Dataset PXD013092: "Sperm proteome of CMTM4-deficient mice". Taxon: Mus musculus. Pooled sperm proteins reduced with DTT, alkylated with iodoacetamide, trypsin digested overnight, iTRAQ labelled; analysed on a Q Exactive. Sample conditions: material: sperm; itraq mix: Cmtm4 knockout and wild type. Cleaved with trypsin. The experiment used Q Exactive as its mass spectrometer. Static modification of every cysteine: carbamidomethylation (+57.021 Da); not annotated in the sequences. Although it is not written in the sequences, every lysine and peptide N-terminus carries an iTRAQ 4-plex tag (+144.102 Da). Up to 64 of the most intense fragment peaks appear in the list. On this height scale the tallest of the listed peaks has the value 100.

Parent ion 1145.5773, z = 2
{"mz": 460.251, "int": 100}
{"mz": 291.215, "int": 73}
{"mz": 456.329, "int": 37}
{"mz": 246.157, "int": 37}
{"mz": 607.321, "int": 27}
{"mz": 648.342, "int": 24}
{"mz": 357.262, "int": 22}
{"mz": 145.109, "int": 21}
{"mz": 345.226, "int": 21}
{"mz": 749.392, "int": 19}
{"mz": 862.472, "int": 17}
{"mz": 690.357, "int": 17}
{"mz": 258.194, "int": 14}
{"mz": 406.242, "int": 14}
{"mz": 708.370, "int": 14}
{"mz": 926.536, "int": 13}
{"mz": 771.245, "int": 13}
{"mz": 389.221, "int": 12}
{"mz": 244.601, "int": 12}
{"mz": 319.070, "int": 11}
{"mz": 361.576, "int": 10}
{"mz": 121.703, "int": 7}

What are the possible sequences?
TVDFTQDSNYLLTGGQDK
ID confidence: 0.99

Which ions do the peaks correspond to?
145.109 → cleaved tag
246.157 → b1
291.215 → y1
345.226 → b2
406.242 → y2
460.251 → b3
607.321 → b4
648.342 → y5
690.357 → b5-H2O
708.370 → b5
749.392 → y6
862.472 → y7

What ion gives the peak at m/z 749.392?
m/z 749.392: y6, the last 6 residues (TGGQDK), charge 1+.

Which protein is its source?
Serine-threonine kinase receptor-associated protein (Strap, Q9Z1Z2), residues 105 to 122.

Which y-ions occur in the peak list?
y1, y2, y5, y6 and y7.

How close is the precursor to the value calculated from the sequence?
Referenced to the computed m/z of 1145.5757, the error is +1.4 ppm.